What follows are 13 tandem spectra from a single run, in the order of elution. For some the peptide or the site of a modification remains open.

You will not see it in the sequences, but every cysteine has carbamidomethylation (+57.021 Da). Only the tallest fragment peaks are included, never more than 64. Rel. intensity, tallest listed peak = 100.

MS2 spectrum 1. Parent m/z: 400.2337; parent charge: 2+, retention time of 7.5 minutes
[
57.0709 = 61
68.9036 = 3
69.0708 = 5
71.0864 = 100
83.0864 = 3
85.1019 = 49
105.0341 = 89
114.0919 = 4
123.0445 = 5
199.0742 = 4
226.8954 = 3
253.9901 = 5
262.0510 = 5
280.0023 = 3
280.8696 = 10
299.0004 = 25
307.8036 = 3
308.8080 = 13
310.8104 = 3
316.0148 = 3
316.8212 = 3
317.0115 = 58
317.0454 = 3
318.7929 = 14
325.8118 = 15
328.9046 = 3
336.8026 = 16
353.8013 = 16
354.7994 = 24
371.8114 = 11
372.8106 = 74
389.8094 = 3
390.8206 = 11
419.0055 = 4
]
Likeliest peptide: no reliable match

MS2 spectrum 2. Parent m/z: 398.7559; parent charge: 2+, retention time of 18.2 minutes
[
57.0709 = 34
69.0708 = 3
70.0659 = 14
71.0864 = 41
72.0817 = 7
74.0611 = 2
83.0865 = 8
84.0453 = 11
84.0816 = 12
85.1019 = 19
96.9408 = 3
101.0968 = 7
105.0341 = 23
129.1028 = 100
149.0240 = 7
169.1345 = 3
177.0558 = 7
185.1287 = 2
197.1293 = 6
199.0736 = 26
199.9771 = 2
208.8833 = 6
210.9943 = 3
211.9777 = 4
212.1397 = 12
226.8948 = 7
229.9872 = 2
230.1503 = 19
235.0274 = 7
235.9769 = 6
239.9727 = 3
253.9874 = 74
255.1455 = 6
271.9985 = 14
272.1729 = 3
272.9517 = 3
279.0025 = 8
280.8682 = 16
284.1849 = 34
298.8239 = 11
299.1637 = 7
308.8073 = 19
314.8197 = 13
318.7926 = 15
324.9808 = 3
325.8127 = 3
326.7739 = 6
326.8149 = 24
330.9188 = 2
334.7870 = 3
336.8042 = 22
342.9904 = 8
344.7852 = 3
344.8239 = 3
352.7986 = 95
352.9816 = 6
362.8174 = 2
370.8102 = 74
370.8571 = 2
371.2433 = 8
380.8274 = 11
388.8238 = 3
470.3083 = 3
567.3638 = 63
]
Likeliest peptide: TKPVVPR - 50%
Peak assignments: y(5) at 567.36, y(5)(2+) at 284.18, b(2) at 230.15, immonium P at 70.07, b(2)-H2O at 212.14, immonium K-NH3 at 84.08, y(3) at 371.24, immonium V at 72.08, y(2)-NH3 at 255.15, y(2) at 272.17, y(4) at 470.31, a(1) at 74.06

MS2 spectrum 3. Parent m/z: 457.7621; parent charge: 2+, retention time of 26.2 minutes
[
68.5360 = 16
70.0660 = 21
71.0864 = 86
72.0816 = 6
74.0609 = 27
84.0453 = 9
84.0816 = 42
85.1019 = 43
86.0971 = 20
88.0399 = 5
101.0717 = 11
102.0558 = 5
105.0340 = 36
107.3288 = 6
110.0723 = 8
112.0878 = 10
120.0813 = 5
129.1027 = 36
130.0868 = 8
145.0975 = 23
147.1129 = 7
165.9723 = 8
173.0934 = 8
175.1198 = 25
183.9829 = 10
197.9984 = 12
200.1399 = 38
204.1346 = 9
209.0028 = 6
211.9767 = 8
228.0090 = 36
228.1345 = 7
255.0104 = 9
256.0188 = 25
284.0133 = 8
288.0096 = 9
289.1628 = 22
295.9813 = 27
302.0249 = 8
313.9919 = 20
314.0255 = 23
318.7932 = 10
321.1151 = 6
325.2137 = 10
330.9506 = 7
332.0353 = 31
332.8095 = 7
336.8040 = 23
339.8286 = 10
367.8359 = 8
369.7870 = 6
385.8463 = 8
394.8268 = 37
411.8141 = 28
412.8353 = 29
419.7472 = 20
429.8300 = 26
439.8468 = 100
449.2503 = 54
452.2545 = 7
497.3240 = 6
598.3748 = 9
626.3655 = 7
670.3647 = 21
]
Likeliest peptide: not identified

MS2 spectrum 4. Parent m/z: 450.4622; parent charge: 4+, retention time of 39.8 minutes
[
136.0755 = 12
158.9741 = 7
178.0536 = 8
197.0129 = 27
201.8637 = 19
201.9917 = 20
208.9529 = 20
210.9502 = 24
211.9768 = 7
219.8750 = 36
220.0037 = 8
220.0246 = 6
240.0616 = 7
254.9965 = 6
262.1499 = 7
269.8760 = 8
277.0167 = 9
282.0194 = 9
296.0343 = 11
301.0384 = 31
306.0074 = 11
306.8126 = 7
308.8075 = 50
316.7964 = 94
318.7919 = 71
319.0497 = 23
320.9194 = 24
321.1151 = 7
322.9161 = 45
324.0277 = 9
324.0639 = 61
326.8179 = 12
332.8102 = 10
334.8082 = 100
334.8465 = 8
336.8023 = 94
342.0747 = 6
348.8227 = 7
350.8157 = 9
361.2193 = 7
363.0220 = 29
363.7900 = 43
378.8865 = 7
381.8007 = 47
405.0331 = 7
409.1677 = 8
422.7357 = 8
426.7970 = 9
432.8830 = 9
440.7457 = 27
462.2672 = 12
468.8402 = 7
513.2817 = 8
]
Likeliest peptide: GNHNKYMYNQSTVSR - 40%
Peak assignments: y(4) at 462.27, immonium Y at 136.08, y(2) at 262.15, y(3) at 361.22

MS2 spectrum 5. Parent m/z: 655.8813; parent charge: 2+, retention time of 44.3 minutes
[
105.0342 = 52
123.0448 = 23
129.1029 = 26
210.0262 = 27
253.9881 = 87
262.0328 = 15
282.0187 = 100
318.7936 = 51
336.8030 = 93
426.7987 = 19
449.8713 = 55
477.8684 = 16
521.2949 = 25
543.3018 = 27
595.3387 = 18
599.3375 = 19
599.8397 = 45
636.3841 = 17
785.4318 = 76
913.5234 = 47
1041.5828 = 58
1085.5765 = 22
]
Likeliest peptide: no reliable match

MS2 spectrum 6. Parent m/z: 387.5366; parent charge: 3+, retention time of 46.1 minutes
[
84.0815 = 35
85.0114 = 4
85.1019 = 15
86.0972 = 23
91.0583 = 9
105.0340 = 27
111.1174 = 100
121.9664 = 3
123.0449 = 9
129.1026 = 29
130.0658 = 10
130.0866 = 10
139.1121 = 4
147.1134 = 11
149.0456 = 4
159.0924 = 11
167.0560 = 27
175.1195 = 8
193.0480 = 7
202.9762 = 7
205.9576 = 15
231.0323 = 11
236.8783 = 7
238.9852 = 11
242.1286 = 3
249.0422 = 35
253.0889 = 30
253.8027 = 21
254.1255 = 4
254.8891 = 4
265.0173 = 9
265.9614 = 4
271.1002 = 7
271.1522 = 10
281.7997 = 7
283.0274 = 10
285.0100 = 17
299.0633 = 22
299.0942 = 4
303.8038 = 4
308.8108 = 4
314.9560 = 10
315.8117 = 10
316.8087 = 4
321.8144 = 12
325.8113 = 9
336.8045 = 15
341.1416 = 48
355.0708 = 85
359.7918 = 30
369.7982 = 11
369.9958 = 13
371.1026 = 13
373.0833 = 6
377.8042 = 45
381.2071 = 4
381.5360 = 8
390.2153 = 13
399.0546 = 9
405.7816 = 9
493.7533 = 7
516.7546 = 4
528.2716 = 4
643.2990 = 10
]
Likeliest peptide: NRWADKGWK - 80%
Peak assignments: immonium K-NH3 at 84.08, y(1)-H2O at 129.10, y(3) at 390.22, immonium W at 159.09, y(1) at 147.11, y(1)-NH3 at 130.09, b(2) at 271.15, b(5) at 643.30, precursor-H2O(3+) at 381.54, b(2)-NH3 at 254.13, b(4) at 528.27

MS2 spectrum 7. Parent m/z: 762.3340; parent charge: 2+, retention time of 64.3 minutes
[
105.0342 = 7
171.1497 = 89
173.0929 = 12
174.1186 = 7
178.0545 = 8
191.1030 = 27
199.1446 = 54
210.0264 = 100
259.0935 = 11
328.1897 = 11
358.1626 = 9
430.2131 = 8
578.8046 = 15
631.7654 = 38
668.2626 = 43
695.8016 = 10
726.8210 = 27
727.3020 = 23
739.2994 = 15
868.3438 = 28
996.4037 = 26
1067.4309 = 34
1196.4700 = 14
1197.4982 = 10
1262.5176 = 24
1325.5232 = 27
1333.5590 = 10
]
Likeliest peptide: not identified

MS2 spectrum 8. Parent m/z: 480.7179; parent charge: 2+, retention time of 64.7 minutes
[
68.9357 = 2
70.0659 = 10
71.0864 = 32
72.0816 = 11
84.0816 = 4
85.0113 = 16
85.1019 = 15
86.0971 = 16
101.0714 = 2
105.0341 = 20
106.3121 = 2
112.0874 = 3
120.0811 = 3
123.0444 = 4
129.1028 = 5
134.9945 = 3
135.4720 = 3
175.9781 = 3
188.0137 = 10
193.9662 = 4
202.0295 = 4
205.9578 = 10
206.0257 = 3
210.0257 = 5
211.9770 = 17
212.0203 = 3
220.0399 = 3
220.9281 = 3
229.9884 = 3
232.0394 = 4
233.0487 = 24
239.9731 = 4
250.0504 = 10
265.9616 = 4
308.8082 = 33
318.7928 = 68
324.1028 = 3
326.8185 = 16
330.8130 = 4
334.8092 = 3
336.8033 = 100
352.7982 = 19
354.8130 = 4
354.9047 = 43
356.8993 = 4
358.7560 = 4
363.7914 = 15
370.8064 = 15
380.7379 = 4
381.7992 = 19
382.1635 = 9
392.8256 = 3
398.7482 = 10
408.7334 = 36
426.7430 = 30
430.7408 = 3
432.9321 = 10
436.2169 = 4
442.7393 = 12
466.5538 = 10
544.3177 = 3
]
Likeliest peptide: unidentified

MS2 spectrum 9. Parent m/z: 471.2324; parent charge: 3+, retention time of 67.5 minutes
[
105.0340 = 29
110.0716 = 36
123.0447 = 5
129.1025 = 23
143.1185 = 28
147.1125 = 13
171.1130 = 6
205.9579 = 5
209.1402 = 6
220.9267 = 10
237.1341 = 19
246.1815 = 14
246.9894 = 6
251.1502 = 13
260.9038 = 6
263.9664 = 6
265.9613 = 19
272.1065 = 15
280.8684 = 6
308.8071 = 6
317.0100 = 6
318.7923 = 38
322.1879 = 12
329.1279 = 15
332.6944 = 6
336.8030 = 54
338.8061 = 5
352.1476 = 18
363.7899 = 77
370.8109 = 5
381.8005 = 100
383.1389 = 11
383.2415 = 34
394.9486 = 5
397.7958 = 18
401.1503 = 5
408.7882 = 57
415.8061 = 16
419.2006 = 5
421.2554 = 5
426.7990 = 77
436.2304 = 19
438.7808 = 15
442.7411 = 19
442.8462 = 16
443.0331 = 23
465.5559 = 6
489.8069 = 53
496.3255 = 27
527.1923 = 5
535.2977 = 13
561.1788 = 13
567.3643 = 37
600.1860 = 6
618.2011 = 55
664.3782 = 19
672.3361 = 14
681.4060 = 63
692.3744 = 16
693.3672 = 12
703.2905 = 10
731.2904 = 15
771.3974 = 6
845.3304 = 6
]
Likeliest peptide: IHM[Oxidation]DQQPYHVK - 30%
Peak assignments: immonium H at 110.07, y(3) at 383.24, y(1)-H2O at 129.10, y(2) at 246.18, y(1) at 147.11, b(2) at 251.15, y(5)(2+) at 322.19, precursor-NH3(3+) at 465.56

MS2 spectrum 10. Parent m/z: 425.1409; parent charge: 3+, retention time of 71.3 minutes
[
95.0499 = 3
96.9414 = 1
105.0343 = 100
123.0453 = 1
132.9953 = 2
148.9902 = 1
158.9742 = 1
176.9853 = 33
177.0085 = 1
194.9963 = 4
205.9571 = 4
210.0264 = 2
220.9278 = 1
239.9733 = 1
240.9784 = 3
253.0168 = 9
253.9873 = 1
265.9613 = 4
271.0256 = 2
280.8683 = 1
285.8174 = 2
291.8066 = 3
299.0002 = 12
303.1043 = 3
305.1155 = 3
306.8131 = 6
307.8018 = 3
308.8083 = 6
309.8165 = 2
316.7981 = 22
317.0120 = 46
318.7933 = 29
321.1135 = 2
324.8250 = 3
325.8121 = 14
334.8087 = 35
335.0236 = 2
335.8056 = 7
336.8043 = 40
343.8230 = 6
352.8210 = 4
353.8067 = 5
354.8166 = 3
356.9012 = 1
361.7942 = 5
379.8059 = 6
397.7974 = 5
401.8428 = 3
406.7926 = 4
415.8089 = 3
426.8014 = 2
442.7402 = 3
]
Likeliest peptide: none found

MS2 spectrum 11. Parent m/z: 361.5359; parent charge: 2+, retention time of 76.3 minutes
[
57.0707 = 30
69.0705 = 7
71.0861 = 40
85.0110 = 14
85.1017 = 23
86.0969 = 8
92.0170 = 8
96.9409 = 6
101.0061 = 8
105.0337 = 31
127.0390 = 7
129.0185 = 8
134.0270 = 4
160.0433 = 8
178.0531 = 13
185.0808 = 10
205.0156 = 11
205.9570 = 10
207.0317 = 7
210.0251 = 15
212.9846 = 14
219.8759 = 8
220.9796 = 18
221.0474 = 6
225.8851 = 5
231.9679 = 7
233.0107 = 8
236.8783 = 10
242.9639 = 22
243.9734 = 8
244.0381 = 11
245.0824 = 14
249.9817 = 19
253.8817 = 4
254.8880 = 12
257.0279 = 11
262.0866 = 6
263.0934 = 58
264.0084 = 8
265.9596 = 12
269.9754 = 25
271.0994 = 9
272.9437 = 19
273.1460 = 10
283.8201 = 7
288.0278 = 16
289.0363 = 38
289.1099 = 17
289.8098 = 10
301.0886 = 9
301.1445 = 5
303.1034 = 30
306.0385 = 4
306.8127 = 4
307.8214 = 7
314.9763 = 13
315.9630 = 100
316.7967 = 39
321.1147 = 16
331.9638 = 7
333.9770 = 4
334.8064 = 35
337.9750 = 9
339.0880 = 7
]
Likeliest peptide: not identified

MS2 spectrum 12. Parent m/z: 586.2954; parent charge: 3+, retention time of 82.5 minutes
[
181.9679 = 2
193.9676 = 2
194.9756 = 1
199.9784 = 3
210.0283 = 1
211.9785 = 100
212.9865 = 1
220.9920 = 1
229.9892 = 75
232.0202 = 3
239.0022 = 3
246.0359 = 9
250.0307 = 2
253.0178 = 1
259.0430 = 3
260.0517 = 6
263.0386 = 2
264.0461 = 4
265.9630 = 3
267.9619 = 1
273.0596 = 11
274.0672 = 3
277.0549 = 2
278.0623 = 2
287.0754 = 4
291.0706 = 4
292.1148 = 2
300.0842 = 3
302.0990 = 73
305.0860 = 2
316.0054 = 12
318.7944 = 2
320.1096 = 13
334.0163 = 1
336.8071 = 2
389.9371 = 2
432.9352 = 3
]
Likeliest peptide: no peptide assigned

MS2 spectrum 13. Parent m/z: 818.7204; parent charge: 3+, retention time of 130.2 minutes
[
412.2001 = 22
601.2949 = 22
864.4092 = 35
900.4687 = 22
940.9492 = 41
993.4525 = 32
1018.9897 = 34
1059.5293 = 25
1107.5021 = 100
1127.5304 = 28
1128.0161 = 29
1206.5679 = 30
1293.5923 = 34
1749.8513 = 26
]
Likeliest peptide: VTGCGVMEGYSGVKELWPAEER - 90%
Calculated monoisotopic mass: 2453.1355 Da; Matched intensity: 36%; Backbone bonds with an ion: 6 of 21
Peak assignments: y(16)(2+) at 940.95, y(18)(2+) at 1018.99, y(20)(2+) at 1127.53, y(15) at 1749.85, y(7) at 900.47, y(5) at 601.29
Likely interfering peptide: VGWSVNEGMQLMER (2+, m/z 818.39): y(7) at 864.41, y(8) at 993.45, y(9) at 1107.50, y(10) at 1206.57, y(11) at 1293.59

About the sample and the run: Species listed for the study: Leishmania tarentolae and Trypanosoma cruzi strain CL Brener. The protease used was trypsin. The peptides were measured on Q Exactive.